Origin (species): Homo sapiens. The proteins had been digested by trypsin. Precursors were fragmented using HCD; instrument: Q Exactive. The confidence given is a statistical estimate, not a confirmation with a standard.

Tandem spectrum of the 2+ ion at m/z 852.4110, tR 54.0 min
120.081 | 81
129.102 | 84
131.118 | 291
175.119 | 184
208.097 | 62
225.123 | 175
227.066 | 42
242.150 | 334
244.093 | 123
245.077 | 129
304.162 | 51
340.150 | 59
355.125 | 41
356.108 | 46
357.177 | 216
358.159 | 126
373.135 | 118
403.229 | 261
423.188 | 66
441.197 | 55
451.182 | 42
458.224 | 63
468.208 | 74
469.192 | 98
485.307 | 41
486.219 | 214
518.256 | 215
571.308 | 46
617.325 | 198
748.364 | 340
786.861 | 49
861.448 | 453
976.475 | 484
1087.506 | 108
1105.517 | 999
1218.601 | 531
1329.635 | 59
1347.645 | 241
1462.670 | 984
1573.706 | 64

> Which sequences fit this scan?
#1 LQN(deam)EIEDLMVDVER: 0.99

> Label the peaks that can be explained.
175.12 -> y1; 225.12 -> b2-NH3; 227.07 -> internal-N(deam)E-H2O; 242.15 -> b2; 244.09 -> internal-QN(deam); 245.08 -> internal-N(deam)E; 304.16 -> y2; 340.15 -> b3-NH3; 355.13 -> internal-QN(deam)E-H2O; 357.18 -> b3; 358.16 -> internal-N(deam)EI; 373.14 -> internal-QN(deam)E; 403.23 -> y3; 458.22 -> a4; 468.21 -> b4-H2O; 469.19 -> b4-NH3; 486.22 -> b4; 518.26 -> y4; 617.33 -> y5; 748.36 -> y6; 786.86 -> y13-H2O^2+; 861.45 -> y7; 976.48 -> y8; 1105.52 -> y9; 1218.60 -> y10; 1329.64 -> y11-H2O; 1347.65 -> y11; 1462.67 -> y12; 1573.71 -> y13-NH3

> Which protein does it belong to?
Myosin-6 (MYH6, P13533), residues 1423 to 1436 (other genes whose proteins hold it: 1).

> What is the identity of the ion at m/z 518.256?
The signal at m/z 518.256 corresponds to y4, namely the last 4 residues (DVER), charge 1+.

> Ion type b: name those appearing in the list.
b2, b3 and b4.